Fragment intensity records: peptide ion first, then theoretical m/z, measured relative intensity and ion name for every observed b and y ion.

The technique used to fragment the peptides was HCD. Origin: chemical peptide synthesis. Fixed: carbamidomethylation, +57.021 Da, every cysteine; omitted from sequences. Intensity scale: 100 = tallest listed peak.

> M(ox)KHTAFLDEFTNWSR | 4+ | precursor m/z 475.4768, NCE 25
175.119 10 y1
224.619 4 y3^2
257.626 5 b4^2
262.151 26 y2
281.640 3 y4^2
293.144 11 b5^2
332.164 8 y5^2
366.679 4 b6^2
413.197 3 b3
423.221 10 b7^2
446.545 7 b11^3
448.230 67 y3
480.734 35 b8^2
545.255 100 b9^2
562.273 80 y4
585.281 4 b5
618.790 27 b10^2
663.321 39 y5
669.313 5 b11^2
726.335 4 b12^2
732.350 4 b6
845.434 4 b7
960.461 4 b8
1089.503 4 b9

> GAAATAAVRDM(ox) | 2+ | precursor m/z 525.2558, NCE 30
129.066 28 b2
200.103 80 b3
271.140 26 b4
281.080 9 y2
372.188 18 b5
390.189 10 y7^2
437.181 15 y3
443.225 8 b6
536.250 47 y4
607.287 82 y5
678.324 89 y6
779.372 100 y7
850.409 35 y8
921.446 12 y9

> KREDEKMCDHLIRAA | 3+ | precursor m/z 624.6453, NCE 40
161.092 9 y2
265.140 3 b4^2
285.203 8 b2
317.193 28 y3
340.714 31 y6^2
393.709 20 b6^2
398.227 5 y7^2
414.246 5 b3
430.277 74 y4
459.229 14 b7^2
478.243 14 y8^2
529.273 68 b4
539.244 6 b8^2
543.361 100 y5
543.763 8 y9^2
596.758 8 b9^2
607.810 6 y10^2
658.315 32 b5
665.287 26 b10^2
672.332 5 y11^2
680.420 97 y6
721.829 12 b11^2
778.371 8 b12^2
786.410 35 b6
794.366 3 y13^2
795.447 28 y7
872.417 5 y14^2
955.478 38 y8
1086.518 9 y9
1192.509 9 b9

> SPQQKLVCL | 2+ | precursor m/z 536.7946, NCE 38
132.102 21 y1
185.092 30 b2
285.156 3 b5^2
292.133 100 y2
313.151 11 b3
341.698 4 b6^2
391.201 6 y3
441.209 25 b4
493.279 8 y8^2
569.304 18 b5
632.380 16 y5
682.388 40 b6
760.439 9 y6
781.457 15 b7
888.497 6 y7

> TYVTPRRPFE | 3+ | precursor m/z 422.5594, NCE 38
148.060 14 y1
265.118 7 b2
295.129 9 y2
364.187 3 b3
392.182 10 y3
401.222 31 y6^2
451.746 19 y7^2
501.280 100 y8^2
548.283 11 y4
559.809 1 b9^2
582.812 62 y9^2
801.437 6 y6
902.484 2 y7

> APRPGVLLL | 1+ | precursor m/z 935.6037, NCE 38
169.097 15 b2
245.186 5 y2
325.198 100 b3
479.272 5 b5
578.341 6 b6
611.413 40 y6
691.425 11 b7
767.514 17 y7
804.509 15 b8
864.567 6 y8

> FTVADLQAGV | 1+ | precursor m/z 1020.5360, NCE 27
175.108 6 y2
246.145 5 y3
249.123 11 b2
348.192 13 b3
374.203 51 y4
419.229 27 b4
487.287 25 y5
534.256 73 b5
602.314 26 y6
647.340 71 b6
673.352 18 y7
772.420 8 y8
775.398 84 b7
846.436 100 b8
903.457 23 b9

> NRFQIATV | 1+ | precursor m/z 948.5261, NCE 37
219.134 17 y2
271.151 100 b2
418.220 80 b3
546.278 46 b4
659.362 11 b5
730.399 17 b6
831.447 17 b7